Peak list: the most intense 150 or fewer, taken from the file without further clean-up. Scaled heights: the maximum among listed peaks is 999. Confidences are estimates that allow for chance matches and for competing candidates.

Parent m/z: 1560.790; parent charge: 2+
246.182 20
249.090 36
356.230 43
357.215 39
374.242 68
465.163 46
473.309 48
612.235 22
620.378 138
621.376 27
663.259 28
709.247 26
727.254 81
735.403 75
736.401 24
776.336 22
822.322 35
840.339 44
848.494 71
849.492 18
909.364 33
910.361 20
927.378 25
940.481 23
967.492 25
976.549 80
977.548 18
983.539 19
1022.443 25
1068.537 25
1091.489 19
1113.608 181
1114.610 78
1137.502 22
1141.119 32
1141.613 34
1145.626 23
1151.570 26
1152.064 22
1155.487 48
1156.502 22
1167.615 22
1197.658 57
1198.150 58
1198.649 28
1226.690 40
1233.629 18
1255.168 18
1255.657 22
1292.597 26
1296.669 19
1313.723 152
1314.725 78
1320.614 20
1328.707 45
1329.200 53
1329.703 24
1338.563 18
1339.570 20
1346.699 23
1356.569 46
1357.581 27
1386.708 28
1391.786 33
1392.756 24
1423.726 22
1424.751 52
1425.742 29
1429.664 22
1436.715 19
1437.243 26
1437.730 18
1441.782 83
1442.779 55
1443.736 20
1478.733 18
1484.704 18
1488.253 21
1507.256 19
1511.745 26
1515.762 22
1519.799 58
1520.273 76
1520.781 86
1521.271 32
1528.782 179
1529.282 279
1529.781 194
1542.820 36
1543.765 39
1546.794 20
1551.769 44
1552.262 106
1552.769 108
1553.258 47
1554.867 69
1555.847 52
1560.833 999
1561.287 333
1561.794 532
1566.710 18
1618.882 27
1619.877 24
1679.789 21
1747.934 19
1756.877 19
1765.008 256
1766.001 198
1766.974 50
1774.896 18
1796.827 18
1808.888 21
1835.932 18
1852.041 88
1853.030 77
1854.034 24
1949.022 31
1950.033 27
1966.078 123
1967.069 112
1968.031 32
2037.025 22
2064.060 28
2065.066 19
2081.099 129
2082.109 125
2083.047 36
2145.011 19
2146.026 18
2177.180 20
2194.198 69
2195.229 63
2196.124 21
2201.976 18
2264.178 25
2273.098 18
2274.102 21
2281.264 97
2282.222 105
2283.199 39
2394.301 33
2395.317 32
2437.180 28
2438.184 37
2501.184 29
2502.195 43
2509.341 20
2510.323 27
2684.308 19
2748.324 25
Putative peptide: M[Oxidation]TTDFDLSLDNSPLLQSIHQLDFVQVK (99%)
PTMs: oxidation on M1; Formula: C138H218N34O46S; Calculated mass: 3119.5485 Da; Share of listed intensity explained: 59%; Bonds covered: 22 of 26; Precursor neutral mass: 3119.565 Da; Order not fixed by the main ion series: M1-T2, T3-D4, P13-L14, V26-K27
Annotation: parent-CH4SO++ isotope 1529.282; y(15) 1765.008; y(15) isotope 1766.001; parent-CH4SO++ 2nd isotope 1529.781; y(9) 1113.608; parent-CH4SO++ 1528.782; y(11) 1313.723; y(5) 620.378; y(18) 2081.099; y(18) isotope 2082.109; y(17) 1966.078; y(17) isotope 1967.069; parent-NH3++ isotope 1552.769; parent-NH3++ 1552.262; y(16) 1852.041; y(12) 1441.782; b(6) 727.254; y(8) 976.549; y(11) isotope 1314.725; y(9) isotope 1114.610; y(16) isotope 1853.030; y(6) 735.403; y(7) 848.494; y(13) 1554.867; y(19) 2194.198; y(3) 374.242; y(21)++ isotope 1198.150; y(21)++ 1197.658; y(12) isotope 1442.779; y(23)++ isotope 1329.200; y(12)-NH3 1424.751; b(10) 1155.487; y(4) 473.309; parent-NH3++ 2nd isotope 1553.258; b(12) 1356.569; b(4) 465.163; y(23)++ 1328.707; b(7) 840.339; parent-H2O++ 1551.769; y(3)-H2O 356.230; b(22) isotope 2502.195; y(10) 1226.690; y(3)-NH3 357.215; b(22)-CH4SO isotope 2438.184; b(2) 249.090; b(7)-H2O 822.322; y(20)++ isotope 1141.613; b(8)-H2O 909.364; y(21) 2394.301; y(21) isotope 2395.317; y(20)++ 1141.119; y(17)-NH3 1949.022; b(22) 2501.184; y(18)-NH3 2064.060; b(6)-CH4SO 663.259; b(22)-CH4SO 2437.180; y(21)++ 2nd isotope 1198.649; y(5) isotope 621.376; b(12) isotope 1357.581; y(17)-NH3 isotope 1950.033; y(22) isotope 2510.323; b(6)-H2O 709.247; y(20)-NH3 2264.178; b(8) 927.378; b(9)-H2O 1022.443; y(23)++ 2nd isotope 1329.703; y(6) isotope 736.401; y(16) 2nd isotope 1854.034; b(5) 612.235; b(25)-NH3++ 1429.664; b(15) 1679.789; b(20) isotope 2274.102; y(2) 246.182; b(12)-H2O isotope 1339.570; y(19)-NH3 2177.180; b(8)-H2O isotope 910.361; y(22) 2509.341; y(17)++ 983.539; y(18)-NH3 isotope 2065.066; b(19) 2145.011; b(10)-CH4SO 1091.489; y(22)++ 1255.168; b(14) 1566.710; b(26)-H2O++ 1478.733; b(12)-H2O 1338.563; y(8) isotope 977.548; b(20) 2273.098; b(19) isotope 2146.026; y(7) isotope 849.492

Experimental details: Sample from Homo sapiens. Protease used: trypsin. Spectra from Q Exactive HF, fragmentation method HCD.